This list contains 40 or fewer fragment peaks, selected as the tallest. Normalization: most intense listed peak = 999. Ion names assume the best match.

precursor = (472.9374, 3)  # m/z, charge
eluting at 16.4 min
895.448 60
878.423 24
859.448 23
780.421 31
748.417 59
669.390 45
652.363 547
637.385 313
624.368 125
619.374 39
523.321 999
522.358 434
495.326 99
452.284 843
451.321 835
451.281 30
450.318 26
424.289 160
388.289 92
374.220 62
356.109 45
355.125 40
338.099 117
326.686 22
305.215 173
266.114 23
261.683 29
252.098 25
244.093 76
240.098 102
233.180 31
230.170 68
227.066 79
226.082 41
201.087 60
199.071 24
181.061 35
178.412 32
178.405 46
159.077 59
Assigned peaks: y1 451.321, y2 522.358, y2 2+ 261.683, y3 637.385, b1 452.284, b2 523.321, b3 652.363, b4 780.421, b5 895.448, y3-H2O 619.374, y4-NH3 748.417, y4-H2O 2+ 374.220, b5-NH3 878.423, a1 424.289, a2 495.326, a3 624.368, AE internal 201.087, QD internal 244.093, whole tag 305.215
Suggested sequence: (+304.21)-FAEQDAK(+304.21)
Confidence: firm
PTMs: a TMTpro tag on the N-terminus and a TMTpro tag on K7; Chemical formula: C51[13C]14H103N11[15N]4O19; Intensity explained: 83%; Bond coverage: 6 of 6; Precursor neutral mass: 1415.790 Da; Residues the ladder does not order: none

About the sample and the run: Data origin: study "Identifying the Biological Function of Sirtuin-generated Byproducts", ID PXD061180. Taxon: Homo sapiens. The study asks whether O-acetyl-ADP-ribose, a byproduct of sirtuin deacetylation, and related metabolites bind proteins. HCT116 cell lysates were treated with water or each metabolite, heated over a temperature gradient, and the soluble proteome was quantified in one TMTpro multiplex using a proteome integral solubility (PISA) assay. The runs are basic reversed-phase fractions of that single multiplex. For digestion, trypsin was used. Spectra from Orbitrap Fusion Lumos, fragmentation method HCD.